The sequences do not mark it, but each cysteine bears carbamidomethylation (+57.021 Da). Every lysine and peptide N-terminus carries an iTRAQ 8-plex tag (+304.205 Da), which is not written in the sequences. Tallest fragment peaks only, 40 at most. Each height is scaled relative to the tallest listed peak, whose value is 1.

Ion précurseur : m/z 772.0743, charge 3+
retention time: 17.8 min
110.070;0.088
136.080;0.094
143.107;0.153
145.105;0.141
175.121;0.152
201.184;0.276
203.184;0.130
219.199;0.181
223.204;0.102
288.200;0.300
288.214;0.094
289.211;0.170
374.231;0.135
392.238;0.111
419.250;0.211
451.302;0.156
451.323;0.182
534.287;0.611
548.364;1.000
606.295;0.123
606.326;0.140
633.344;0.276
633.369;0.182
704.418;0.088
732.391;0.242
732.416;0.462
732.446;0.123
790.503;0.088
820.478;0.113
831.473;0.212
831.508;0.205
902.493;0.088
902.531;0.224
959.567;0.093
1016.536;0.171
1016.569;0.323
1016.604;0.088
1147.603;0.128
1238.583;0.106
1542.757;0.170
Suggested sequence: NDVVVAGGMESMSNAPK (99%)
Molecular formula: C83[13C]14H164N26[15N]2O32S2
Calculated mass: 2313.1918 Da
Backbone bonds with an ion: 11 of 16
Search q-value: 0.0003
Neutral mass: 2313.201 Da
Peak annotations:
ion	m/z
b1	419.250
y1	451.323
b2	534.287
y2	548.364
b3	633.344
a4	704.418
b4	732.416
y5	820.478
b5	831.473
b6	902.531
b8	1016.569
b9	1147.603

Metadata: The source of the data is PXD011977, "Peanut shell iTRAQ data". In terms of species, the sample is from Arachis hypogaea. The sample: run type: fraction series; material: shell; extract: high-pH reversed-phase peptide fraction; itraq channels: mixed treatment conditions. The protease here was trypsin. Instrument of acquisition: TripleTOF 5600.